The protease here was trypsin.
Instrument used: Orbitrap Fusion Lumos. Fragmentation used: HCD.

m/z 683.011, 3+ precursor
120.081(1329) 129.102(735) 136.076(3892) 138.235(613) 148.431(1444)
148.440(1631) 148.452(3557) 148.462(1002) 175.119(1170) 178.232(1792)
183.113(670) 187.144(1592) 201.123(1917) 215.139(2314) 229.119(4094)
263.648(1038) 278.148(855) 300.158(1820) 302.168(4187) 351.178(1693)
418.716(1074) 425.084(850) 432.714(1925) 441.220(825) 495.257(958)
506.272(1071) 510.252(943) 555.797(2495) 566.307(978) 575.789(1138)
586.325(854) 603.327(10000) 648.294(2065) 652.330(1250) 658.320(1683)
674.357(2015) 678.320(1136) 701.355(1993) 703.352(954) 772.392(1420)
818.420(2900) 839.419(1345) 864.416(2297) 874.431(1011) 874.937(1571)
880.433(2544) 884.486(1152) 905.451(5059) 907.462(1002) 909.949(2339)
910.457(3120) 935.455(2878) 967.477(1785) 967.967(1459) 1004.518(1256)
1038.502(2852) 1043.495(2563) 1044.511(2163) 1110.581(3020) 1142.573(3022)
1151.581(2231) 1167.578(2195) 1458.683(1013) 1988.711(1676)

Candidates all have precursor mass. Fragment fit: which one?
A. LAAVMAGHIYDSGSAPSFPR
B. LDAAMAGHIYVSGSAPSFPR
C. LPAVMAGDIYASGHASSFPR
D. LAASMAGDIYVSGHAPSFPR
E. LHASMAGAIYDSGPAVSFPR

Best fit: B

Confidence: confident
Fragment matches: 120.08 imm(F), 136.08 imm(Y), 175.12 y1, 201.12 a2, 229.12 b2, 300.16 b3, 302.17 y5++, 506.27 y4, 575.79 y11-NH3++, 603.33 y5, 674.36 y6, 678.32 b14-H2O++, 818.42 y8, 874.43 y17++, 874.94 y17++ iso1, 880.43 b9, 905.45 y9, 909.95 y18++, 910.46 y18++ iso1, 967.48 y19++, 1004.52 y10, 1043.50 b10, 1142.57 b11, 1167.58 y11